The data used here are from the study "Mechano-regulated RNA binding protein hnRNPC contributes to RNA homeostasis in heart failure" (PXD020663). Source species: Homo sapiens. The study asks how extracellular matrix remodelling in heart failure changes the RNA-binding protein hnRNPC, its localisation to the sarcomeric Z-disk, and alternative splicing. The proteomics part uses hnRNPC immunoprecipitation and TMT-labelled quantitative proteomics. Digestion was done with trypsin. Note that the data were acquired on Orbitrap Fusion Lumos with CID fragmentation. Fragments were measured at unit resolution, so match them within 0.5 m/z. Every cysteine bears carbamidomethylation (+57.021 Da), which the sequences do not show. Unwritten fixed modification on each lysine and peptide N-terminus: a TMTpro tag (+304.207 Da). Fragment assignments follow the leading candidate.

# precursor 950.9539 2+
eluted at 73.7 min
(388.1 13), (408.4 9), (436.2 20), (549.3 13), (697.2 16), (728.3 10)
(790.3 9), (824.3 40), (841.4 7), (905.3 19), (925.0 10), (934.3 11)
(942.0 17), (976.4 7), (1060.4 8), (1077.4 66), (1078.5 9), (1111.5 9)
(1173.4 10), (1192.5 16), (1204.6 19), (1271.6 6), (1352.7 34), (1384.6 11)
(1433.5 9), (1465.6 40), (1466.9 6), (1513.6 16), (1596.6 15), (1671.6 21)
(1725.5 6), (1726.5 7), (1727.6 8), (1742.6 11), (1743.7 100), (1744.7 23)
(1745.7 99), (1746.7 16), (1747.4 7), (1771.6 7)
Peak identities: y4 at 388.1 | b1 at 436.2 | b2 at 549.3 | y7 at 790.3 | b4 at 824.3 | p-H2O++ at 942.0 | y8 at 976.4 | y9-NH3 at 1060.4 | y9 at 1077.4 | y9 M+1 at 1078.5 | b6 at 1111.5 | y10 at 1192.5 | b7 at 1271.6 | y11 at 1352.7 | b8 at 1384.6 | y12 at 1465.6 | b9 at 1513.6 | b12 at 1726.5 | b12 M+1 at 1727.6
Suggested sequence: MLCDTWCIEAAAR, 99%
Modifications: only the fixed ones; Formula: C74[13C]7H130N20[15N]2O24S3; Cleavages seen: 10 of 12; Protein match: Very long-chain specific acyl-CoA dehydrogenase, mitochondrial (ACADVL, P49748); Residues: 601-613; Order not fixed by the main ion series: none